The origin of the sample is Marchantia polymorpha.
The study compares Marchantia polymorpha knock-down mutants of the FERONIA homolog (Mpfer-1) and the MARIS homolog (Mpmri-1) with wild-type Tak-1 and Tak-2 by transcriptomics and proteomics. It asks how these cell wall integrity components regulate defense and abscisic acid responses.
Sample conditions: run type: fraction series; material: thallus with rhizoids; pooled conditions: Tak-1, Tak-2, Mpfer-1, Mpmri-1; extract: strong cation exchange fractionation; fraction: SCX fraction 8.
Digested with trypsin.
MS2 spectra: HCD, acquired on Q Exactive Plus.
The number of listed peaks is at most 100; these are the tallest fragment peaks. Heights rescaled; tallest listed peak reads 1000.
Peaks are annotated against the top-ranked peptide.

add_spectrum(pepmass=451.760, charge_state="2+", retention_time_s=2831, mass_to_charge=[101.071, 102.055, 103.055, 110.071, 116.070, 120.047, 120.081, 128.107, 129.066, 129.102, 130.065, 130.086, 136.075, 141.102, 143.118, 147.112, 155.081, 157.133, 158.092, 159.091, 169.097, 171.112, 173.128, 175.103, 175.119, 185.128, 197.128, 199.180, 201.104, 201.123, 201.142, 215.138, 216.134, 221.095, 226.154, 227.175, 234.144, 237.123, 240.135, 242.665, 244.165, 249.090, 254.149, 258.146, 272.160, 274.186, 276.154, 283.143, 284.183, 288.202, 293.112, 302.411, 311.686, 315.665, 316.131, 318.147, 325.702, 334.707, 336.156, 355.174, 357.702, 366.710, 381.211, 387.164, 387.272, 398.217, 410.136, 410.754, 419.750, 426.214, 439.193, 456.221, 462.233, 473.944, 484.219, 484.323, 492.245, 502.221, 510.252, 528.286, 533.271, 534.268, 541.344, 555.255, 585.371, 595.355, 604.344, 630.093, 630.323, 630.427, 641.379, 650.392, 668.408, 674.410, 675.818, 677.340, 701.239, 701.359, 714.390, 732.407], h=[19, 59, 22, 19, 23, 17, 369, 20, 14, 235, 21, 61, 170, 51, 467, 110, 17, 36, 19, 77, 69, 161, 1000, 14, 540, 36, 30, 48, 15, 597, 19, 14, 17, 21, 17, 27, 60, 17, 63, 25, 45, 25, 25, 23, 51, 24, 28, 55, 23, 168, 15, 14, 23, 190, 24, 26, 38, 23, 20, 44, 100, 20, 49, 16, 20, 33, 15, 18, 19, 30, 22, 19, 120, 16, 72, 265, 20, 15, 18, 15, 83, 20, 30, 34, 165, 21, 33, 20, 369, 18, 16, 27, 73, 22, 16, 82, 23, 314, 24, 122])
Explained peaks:
y1 +R	175.119
y2 +V	274.186
y3 +I	387.272
y4 +P	484.323
y4²⁺	242.665
y5 +T	585.371
y6 +M(+15.99)	732.407
y6²⁺	366.710
b2 +GL	171.112
b3 +M(+15.99)	318.147
y1-NH3	158.092
y5-H2O²⁺	284.183
y6-CH4SO	668.408
y6-H2O	714.390
y6-CH4SO²⁺	334.707
y6-H2O²⁺	357.702
b3-CH4SO	254.149
a2	143.118
Assignment: GLM(+15.99)TPIVR - 0.99
Monoisotopic mass: 901.5055 Da
Share of listed intensity explained: 27%
Bonds covered: 6 of 7
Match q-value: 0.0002
Neutral mass: 901.505 Da
Order taken from the database: G1-L2